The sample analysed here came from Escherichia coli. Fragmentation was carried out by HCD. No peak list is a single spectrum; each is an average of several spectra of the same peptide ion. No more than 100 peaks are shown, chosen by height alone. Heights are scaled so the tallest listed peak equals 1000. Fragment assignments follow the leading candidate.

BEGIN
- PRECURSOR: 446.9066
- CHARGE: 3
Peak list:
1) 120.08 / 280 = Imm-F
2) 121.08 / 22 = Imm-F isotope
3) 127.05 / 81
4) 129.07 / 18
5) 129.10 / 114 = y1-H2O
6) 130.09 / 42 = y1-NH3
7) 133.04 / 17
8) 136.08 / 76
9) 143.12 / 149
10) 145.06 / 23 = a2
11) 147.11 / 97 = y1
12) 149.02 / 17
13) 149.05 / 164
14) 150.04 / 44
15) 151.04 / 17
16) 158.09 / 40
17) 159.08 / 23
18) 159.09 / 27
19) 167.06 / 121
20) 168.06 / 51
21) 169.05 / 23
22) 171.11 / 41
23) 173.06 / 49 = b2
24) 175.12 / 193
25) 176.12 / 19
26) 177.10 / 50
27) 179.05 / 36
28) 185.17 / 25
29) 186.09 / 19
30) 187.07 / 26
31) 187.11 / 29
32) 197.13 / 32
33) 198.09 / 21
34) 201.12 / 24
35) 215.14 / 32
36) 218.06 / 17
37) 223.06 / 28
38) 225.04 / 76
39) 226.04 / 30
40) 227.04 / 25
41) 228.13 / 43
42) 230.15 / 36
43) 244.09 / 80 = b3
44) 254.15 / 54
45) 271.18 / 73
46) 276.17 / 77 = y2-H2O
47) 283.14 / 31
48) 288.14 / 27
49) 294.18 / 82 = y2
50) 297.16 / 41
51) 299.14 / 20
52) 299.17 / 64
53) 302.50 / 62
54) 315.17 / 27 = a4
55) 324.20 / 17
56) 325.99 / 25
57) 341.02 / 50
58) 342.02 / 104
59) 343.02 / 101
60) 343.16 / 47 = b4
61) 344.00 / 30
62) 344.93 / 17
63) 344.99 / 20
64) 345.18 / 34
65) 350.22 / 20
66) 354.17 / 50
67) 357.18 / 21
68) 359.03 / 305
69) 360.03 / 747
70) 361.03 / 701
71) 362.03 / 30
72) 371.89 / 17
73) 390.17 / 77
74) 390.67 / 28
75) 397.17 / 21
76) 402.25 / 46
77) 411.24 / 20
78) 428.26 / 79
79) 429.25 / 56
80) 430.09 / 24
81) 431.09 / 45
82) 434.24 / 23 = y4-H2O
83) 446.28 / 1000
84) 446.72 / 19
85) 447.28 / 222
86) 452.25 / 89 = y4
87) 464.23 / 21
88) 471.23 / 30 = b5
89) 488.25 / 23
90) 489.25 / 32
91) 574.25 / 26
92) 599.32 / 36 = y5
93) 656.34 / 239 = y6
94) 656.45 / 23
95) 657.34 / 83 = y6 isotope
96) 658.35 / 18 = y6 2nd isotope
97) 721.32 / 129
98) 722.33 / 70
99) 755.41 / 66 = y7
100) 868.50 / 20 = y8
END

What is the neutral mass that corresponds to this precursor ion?
With 1.00728 as the proton mass, (m/z − 1.00728) × 3 = 1337.698 Da.

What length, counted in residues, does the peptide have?
13 residues.

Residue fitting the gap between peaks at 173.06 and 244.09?
The spacing comes out at 71.03. That corresponds to alanine (A), residue mass 71.04.

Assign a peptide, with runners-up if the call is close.
GDAVQLVGFGTFK (prob. 99%)

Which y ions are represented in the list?
y1, y2, y4, y5, y6, y7 and y8.

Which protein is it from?
DNA-binding protein HU-alpha (hupA, P0ACF0), residues 39 to 51.

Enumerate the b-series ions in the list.
b2, b3, b4 and b5.

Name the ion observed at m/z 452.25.
The ion at m/z 452.25 is y4, corresponding to the last 4 residues (GTFK), charge 1+.